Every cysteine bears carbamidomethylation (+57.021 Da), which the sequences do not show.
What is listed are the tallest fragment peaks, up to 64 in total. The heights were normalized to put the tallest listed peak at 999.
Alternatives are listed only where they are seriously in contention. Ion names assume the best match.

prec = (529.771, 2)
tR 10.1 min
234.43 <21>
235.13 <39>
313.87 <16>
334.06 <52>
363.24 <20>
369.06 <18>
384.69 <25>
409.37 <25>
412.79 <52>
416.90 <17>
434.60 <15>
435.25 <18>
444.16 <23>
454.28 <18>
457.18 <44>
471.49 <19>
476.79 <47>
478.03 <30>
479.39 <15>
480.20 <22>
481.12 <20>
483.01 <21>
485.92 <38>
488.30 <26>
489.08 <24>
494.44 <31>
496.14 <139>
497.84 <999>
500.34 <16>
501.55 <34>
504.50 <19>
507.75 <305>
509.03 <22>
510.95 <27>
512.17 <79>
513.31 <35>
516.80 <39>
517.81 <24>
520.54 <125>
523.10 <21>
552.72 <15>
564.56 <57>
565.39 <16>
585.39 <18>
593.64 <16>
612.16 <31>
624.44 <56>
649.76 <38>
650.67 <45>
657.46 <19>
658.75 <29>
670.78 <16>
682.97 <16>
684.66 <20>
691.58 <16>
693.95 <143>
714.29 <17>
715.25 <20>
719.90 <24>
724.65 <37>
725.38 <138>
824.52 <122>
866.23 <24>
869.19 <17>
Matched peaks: 409.37 y3 +SFR, 496.14 y4 +S, 624.44 y5 +K, 725.38 y6 +T, 824.52 y7 +V, 235.13 b2 +SM(ox), 334.06 b3 +V, 520.54 precursor-H2O++
Candidates: {"SM(ox)VTKSSFR": 0.99}
Formula: C44H75N13O15S
Theoretical neutral mass: 1057.5226 Da
Intensity explained: 20%
Backbone bonds with an ion: 5 of 8
Source protein: Formate acetyltransferase (C8U37_10827, A0A2T5IKY9)
Residues: 336-344
Order not shown by the fragments: S1-M2, S7-R9

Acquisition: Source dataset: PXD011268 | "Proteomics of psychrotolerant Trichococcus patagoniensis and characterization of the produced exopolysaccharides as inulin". The sample material stems from Trichococcus patagoniensis. Recorded for this sample: strain: DSM 18806T; material: cells; treatment: growth at 0 °C; extract: French press lysate, in-gel tryptic digest; fraction: gel slice b. Protease used: trypsin. The peptide ions were fragmented by CID; the mass spectrometer was LTQ Orbitrap. Low-resolution MS/MS; allow 0.5 m/z on fragment masses.